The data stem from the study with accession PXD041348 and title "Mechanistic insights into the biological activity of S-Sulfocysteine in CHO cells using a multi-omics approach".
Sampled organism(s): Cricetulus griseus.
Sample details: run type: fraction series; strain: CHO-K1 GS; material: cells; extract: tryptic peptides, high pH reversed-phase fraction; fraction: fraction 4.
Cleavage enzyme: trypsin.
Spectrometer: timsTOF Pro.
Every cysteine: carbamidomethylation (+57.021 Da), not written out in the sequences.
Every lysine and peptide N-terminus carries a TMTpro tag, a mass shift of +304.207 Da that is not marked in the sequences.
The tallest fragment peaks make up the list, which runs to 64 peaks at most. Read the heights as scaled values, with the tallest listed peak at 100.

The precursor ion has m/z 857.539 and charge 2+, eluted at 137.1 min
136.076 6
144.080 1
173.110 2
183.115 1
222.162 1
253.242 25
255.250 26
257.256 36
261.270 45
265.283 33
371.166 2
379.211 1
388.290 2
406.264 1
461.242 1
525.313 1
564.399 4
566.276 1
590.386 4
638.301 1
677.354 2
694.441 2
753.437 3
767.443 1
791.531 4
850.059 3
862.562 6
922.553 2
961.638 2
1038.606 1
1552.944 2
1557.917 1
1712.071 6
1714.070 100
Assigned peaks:
* 564.399 = y2
* 791.531 = y4
* 862.562 = y5
* 961.638 = y6
* 406.264 = b1
* 590.386 = b3
* 753.437 = b4
* 1714.070 = p
* 136.076 = imm Y
Match: TALYVANLIK - 90%
Mods: only the fixed ones
Calculated monoisotopic mass: 1713.0686 Da
Share of listed intensity explained: 39%
Cleavages seen: 6 of 9
Measured neutral mass: 1713.063 Da
Specificity: one end was not made by the enzyme
Residues the ladder does not order: A2-L3, N7-L8, I9-K10